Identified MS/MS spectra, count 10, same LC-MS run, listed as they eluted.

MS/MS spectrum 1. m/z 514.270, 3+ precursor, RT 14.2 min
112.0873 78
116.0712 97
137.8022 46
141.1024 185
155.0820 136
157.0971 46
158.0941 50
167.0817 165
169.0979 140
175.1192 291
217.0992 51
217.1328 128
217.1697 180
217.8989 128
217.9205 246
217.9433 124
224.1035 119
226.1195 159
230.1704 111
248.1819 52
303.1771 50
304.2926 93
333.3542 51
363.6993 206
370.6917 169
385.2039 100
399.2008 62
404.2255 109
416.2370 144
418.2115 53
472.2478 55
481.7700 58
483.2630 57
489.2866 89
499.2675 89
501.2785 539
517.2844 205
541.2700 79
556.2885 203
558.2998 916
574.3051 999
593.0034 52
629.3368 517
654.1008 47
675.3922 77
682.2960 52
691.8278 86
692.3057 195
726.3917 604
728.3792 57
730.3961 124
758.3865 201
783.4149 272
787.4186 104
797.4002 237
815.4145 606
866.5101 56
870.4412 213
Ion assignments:
112.09: immonium R-NH3
141.10: int PA-CO
155.08: int GP
158.09: y1-NH3
169.10: int PA
175.12: y1
226.12: int GPA
230.17: tag ion
303.18: y3
363.70: y8(2+)
404.23: y4
416.24: b2
483.26: y5-H2O
489.29: a3
499.27: b3-H2O
501.28: y5
517.28: b3
541.27: y6-NH3
556.29: b4-H2O
558.30: y6
574.31: b4
629.34: y7
726.39: y8
730.40: a6
758.39: b6
783.41: y9
787.42: a7
797.40: b7-H2O
815.41: b7
870.44: y10
Candidate sequences:
1. [TMT6plex]-GETGPSGPAGPTGAR	0.99
Formula: C61[13C]4H106N19[15N]O23 | Intensity explained: 74% | Organism: Rattus norvegicus | Measured neutral mass: 1539.788 Da

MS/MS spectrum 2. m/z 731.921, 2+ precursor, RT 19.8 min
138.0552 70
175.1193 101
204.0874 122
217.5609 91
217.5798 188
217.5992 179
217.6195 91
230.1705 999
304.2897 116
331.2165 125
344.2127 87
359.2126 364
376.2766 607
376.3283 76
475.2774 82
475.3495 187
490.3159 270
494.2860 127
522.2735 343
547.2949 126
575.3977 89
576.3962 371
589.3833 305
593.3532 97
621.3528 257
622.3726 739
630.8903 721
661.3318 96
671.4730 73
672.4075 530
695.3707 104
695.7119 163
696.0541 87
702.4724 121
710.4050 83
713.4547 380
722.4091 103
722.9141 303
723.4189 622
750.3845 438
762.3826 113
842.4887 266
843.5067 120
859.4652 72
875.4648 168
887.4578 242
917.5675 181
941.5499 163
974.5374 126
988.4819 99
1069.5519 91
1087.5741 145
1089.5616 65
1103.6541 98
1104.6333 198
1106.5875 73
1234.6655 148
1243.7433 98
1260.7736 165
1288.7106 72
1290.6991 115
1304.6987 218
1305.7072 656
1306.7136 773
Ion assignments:
230.17: tag ion
331.22: a1
359.21: b1
376.28: y1
475.35: y2
494.29: a2
522.27: b2
576.40: y3
593.35: a3
621.35: b3
713.45: y4
722.91: precursor-H2O(2+)
723.42: precursor-NH3(2+)
750.38: b4
842.49: y5
887.46: b5
941.55: y6
988.48: b6
1069.55: b7-H2O
1087.57: b7
1104.63: y7
Candidate sequences:
1. [TMT6plex]-EYVEHTVK[TMT6plex]	0.99
Formula: C61[13C]8H109N13[15N]2O19 | Intensity explained: 44% | Organism: Rattus norvegicus | Measured neutral mass: 1461.827 Da

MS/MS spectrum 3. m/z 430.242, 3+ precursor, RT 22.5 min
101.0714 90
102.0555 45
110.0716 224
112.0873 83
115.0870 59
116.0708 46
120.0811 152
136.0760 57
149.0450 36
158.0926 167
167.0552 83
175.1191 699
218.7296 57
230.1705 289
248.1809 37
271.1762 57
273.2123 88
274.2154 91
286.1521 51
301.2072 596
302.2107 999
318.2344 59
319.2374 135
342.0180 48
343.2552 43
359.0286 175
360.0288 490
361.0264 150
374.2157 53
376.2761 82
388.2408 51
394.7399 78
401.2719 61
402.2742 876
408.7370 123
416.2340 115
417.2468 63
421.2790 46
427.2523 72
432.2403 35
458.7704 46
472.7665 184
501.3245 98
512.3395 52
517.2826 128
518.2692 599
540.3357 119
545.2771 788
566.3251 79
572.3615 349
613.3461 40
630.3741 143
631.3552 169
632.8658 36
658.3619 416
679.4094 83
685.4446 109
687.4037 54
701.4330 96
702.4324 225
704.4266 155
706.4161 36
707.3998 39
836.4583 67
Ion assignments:
101.07: immonium Q
102.06: immonium E
112.09: immonium R-NH3
158.09: y1-NH3
175.12: y1
230.17: tag ion
286.15: y2-NH3
374.22: y3
388.24: a2
416.23: b2
517.28: a3
518.27: y5
545.28: b3
613.35: y6-H2O
631.36: y6
658.36: b4
Candidate sequences:
1. [TMT6plex]-GEEILSGAQR	0.99
Formula: C51[13C]4H94N15[15N]O19 | Intensity explained: 35% | Organism: Rattus norvegicus | Measured neutral mass: 1287.704 Da

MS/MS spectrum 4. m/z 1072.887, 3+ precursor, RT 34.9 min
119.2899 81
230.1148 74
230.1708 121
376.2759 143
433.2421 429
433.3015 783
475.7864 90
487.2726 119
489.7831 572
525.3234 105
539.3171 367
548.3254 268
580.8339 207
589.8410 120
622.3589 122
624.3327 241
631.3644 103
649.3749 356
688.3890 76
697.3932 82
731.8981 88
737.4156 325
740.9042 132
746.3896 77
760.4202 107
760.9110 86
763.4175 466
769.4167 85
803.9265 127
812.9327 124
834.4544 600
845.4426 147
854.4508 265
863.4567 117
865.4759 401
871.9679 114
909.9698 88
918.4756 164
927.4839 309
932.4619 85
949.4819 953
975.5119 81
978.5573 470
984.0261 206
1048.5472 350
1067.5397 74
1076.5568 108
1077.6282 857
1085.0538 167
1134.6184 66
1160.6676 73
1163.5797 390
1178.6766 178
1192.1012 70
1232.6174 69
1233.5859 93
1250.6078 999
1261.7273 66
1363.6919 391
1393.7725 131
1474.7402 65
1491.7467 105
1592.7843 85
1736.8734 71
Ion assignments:
230.11: int TQ
230.17: tag ion
376.28: y1
433.24: b5(2+)
433.30: y2
487.27: b2
489.78: b6(2+)
539.32: b7(2+)
548.33: y3
580.83: b8-H2O(2+)
589.84: b8(2+)
624.33: b3
631.36: y4-H2O
649.37: y4
688.39: b10-H2O(2+)
697.39: b10(2+)
731.90: b11-H2O(2+)
737.42: b4
740.90: b11(2+)
763.42: y5
769.42: b12(2+)
803.93: b13-H2O(2+)
812.93: b13(2+)
834.45: y6
854.45: b14-H2O(2+)
863.46: b14(2+)
865.48: b5
918.48: b15-H2O(2+)
927.48: b15(2+)
932.46: y7-NH3
949.48: y7
975.51: b16-NH3(2+)
978.56: b6
984.03: b16(2+)
1048.55: y8
1077.63: b7
1085.05: b18(2+)
1160.67: b8-H2O
1163.58: y9
1178.68: b8
1192.10: b20(2+)
1233.59: y10-NH3
1250.61: y10
1261.73: b9-H2O
1363.69: y11
1393.77: b10
1474.74: y12-NH3
1491.75: y12
1592.78: y13
1736.87: y15
Candidate sequences:
1. [TMT6plex]-QEHLQLVTTNSGSTQLSDVDANTDGK[TMT6plex]	0.99
Formula: C128[13C]8H224N36[15N]2O51 | Intensity explained: 91% | Organism: Rattus norvegicus | Measured neutral mass: 3215.639 Da

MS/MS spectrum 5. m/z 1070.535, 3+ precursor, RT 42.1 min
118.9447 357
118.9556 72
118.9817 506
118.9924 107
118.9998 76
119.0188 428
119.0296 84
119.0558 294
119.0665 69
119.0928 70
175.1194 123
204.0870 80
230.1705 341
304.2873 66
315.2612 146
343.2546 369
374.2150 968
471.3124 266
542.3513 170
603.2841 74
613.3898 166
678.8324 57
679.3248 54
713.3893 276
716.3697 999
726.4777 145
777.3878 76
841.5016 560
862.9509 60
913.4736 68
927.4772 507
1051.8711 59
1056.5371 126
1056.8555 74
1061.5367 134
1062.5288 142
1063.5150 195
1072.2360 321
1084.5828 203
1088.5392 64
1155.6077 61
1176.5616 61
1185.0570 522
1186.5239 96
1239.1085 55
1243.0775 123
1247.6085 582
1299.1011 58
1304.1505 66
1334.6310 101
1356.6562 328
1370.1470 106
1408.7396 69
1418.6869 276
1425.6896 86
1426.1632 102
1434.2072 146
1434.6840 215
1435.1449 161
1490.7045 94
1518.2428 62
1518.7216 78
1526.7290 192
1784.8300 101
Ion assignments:
175.12: y1
230.17: tag ion
315.26: a1
343.25: b1
374.22: y4
471.31: b2
542.35: b3
603.28: y7
613.39: b4
678.83: y15(2+)
713.39: b12(2+)
716.37: y8
726.48: b5
841.50: b6
862.95: b15(2+)
927.48: b16(2+)
1061.54: b19(2+)
1063.52: y23(2+)
1084.58: b8
1088.54: y12
1155.61: b9
1185.06: y25(2+)
1239.11: b23-NH3(2+)
1247.61: b23(2+)
1299.10: y27(2+)
1304.15: b24(2+)
1334.63: y28(2+)
1356.66: y15
1370.15: y29(2+)
1408.74: b12-NH3
1418.69: b27(2+)
1518.24: b30(2+)
1784.83: y19
Candidate sequences:
1. [TMT6plex]-LQAALDNEAGGRPAMEPGNGSLDLGGDAAGR	0.99
Formula: C129[13C]4H218N41[15N]O48S | Intensity explained: 65% | Organism: Rattus norvegicus | Measured neutral mass: 3208.583 Da

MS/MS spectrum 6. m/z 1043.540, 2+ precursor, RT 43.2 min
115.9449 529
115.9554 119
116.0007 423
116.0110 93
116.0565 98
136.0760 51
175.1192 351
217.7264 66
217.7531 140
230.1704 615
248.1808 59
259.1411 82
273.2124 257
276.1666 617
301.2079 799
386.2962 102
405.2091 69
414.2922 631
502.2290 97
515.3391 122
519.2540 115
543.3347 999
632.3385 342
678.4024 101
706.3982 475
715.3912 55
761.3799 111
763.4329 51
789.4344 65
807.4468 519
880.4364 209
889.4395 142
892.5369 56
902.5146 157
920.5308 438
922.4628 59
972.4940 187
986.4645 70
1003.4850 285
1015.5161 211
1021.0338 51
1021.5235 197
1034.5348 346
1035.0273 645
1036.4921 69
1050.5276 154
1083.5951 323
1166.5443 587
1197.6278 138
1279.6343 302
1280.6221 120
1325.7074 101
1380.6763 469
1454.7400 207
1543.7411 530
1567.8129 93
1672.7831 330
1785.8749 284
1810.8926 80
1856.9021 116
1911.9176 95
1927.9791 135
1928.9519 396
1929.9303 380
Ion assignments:
136.08: immonium Y
175.12: y1
230.17: tag ion
259.14: y2-NH3
273.21: a1
276.17: y2
301.21: b1
386.30: a2
405.21: y3
414.29: b2
502.23: y4-NH3
515.34: a3
519.25: y4
543.33: b3
632.34: y5
678.40: a4
706.40: b4
761.38: y6
789.43: b5-H2O
807.45: b5
889.44: y7
892.54: a6
902.51: b6-H2O
920.53: b6
986.46: y8-NH3
1003.49: y8
1034.53: precursor-H2O(2+)
1035.03: precursor-NH3(2+)
1083.60: b7
1166.54: y9
1197.63: b8
1279.63: y10
1325.71: b9
1380.68: y11
1454.74: b10
1543.74: y12
1567.81: b11
1672.78: y13
1785.87: y14
Candidate sequences:
1. [TMT6plex]-ALEYTIYNQELNETR	0.99
Formula: C89[13C]4H145N22[15N]O31 | Intensity explained: 75% | Measured neutral mass: 2085.065 Da

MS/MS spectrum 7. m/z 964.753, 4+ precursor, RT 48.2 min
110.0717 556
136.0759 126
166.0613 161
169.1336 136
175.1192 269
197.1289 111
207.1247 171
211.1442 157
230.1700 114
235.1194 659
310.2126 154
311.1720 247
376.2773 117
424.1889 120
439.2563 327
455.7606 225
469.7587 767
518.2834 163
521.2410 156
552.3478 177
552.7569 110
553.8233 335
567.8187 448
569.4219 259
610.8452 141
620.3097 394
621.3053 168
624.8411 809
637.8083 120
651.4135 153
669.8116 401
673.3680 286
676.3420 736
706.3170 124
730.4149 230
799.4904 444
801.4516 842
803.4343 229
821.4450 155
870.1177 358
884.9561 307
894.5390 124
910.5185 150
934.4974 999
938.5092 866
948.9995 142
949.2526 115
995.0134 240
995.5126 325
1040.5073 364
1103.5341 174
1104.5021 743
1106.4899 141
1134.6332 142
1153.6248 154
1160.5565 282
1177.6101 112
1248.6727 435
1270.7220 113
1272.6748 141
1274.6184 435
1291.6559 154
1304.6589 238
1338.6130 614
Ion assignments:
110.07: immonium H
136.08: immonium Y
169.13: int PV-CO
175.12: y1
197.13: int PV
207.12: int HP-CO
211.14: int PL
230.17: tag ion
235.12: int HP
310.21: int VPL
311.17: int PVN
424.19: int PYY
439.26: int PLVE
469.76: b6(2+)
518.28: b7(2+)
521.24: int PPYY
552.76: y10(2+)
567.82: b8(2+)
620.31: int PPYYV
624.84: b9(2+)
637.81: y12-CH4SO(2+)
651.41: int PLVELV
669.81: y12(2+)
673.37: b10(2+)
706.32: y6
730.41: b4
801.45: b5
803.43: b12(2+)
870.12: y23(3+)
884.96: b13(2+)
910.52: a6
934.50: b14(2+)
938.51: b6
995.01: y18(2+)
995.51: y18(2+) M+1
1040.51: y10-CH4SO
1104.50: y10
1134.63: b8
1153.62: b18(2+)
1248.67: b9
1274.62: y12-CH4SO
1304.66: y23(2+)
1338.61: y12
Candidate sequences:
1. [TMT6plex]-QC[Carbamidomethyl]IVAHPVNPPYYVPLVELVPHPETAPATM[Oxidation]DR	0.90
Formula: C172[13C]4H272N43[15N]O49S2 | Intensity explained: 77% | Organism: Rattus norvegicus | Measured neutral mass: 3854.983 Da

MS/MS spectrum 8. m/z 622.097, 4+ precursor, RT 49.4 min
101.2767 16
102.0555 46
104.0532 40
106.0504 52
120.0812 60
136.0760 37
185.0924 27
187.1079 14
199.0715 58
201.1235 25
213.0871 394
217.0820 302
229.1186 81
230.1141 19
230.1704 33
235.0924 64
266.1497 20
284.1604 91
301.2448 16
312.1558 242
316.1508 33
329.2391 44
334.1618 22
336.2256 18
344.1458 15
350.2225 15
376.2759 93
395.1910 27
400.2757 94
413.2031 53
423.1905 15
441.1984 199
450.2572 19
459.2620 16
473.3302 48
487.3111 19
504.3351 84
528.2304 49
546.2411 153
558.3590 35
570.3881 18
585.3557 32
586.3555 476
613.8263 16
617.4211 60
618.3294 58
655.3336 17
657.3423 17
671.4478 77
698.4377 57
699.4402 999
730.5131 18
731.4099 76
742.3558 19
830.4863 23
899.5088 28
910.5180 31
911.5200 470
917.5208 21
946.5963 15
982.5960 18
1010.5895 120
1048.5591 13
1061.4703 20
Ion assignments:
102.06: immonium E
104.05: immonium M
136.08: immonium Y
230.17: tag ion
376.28: y1
487.31: y2-NH3
504.34: y2
617.42: y3
618.33: b4
730.51: y4
731.41: b5
830.49: b6
899.51: b7-H2O
917.52: b7
1048.56: b8
Candidate sequences:
1. [TMT6plex]-ETTGIVSMVYTQSEILQK[TMT6plex]	0.90
Formula: C104[13C]8H187N23[15N]2O35S | Intensity explained: 12% | Organism: Rattus norvegicus | Measured neutral mass: 2484.359 Da

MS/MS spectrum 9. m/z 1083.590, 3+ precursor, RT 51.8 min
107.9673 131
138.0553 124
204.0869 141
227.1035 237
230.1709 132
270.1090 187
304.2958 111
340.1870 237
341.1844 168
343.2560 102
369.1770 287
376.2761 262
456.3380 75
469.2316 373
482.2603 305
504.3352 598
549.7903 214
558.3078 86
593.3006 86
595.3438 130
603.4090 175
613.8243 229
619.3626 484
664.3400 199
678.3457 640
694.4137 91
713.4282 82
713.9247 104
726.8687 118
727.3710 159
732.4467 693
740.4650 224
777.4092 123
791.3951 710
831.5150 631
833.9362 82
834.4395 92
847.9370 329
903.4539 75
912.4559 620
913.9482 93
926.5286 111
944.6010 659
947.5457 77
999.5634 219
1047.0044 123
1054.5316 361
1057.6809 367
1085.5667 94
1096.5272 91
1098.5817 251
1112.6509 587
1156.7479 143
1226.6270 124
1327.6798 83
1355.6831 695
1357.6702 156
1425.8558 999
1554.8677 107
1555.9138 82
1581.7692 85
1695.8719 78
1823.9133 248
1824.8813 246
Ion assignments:
227.10: int EP
230.17: tag ion
270.11: int PGD
340.19: int PEL
343.26: b1
369.18: int PGDV
376.28: y1
456.34: b2
469.23: int EPEL
482.26: int PGDVI
504.34: y2
549.79: b8(2+)
595.34: int PGDVII
603.41: b3
613.82: b9(2+)
619.36: y3
678.35: b10(2+)
713.43: y11(2+)
713.92: y11(2+) M+1
726.87: b11(2+)
727.37: b11(2+) M+1
732.45: y4
740.47: b4
791.40: b12(2+)
831.52: y5
847.94: b13(2+)
903.45: b14-H2O(2+)
912.46: b14(2+)
926.53: b6
944.60: y6
947.55: y15(2+)
1047.00: b17(2+)
1057.68: y7
1096.53: b18(2+)
1098.58: b8
1156.75: y8
1226.63: b9
1327.68: a10
1355.68: b10
1425.86: y11
1581.77: b12
1823.91: b14
Candidate sequences:
1. [TMT6plex]-ILFHGEGDQEPELEPGDVIIVLDQK[TMT6plex]	0.99
Formula: C141[13C]8H236N32[15N]2O46 | Intensity explained: 78% | Organism: Rattus norvegicus | Measured neutral mass: 3247.748 Da

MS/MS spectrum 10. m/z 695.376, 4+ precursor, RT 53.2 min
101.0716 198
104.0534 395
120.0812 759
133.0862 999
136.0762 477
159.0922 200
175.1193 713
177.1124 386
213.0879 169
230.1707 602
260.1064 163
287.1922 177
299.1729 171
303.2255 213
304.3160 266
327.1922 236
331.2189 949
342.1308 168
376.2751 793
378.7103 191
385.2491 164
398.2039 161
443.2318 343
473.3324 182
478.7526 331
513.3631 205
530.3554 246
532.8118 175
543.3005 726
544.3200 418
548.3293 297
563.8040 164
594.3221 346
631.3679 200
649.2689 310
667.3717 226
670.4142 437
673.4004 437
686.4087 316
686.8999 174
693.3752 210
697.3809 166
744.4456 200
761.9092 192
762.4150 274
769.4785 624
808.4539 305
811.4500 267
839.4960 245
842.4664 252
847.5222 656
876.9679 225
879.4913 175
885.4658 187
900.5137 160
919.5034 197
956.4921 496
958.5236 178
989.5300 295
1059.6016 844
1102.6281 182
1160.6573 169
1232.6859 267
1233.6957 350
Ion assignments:
101.07: immonium Q
104.05: immonium M
136.08: immonium Y
230.17: tag ion
376.28: y1
544.32: b3
548.33: y3
631.37: y4-CH4SO
744.45: y5-CH4SO
808.45: y5
885.47: b6
956.49: b7
Candidate sequences:
1. [TMT6plex]-SINPDEAVAYGAAVQAAILM[Oxidation]GDK[TMT6plex]	0.90
Formula: C116[13C]8H202N28[15N]2O39S | Intensity explained: 22% | Measured neutral mass: 2777.475 Da

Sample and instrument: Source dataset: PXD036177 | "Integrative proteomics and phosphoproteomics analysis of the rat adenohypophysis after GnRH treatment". Species sampled: Rattus norvegicus. Recorded for this sample: material: adenohypophysis; multiplexed conditions: negative control and GnRH (gonadorelin) treated. Digest: trypsin. Instrument used: Q Exactive HF. Fragmentation used: HCD.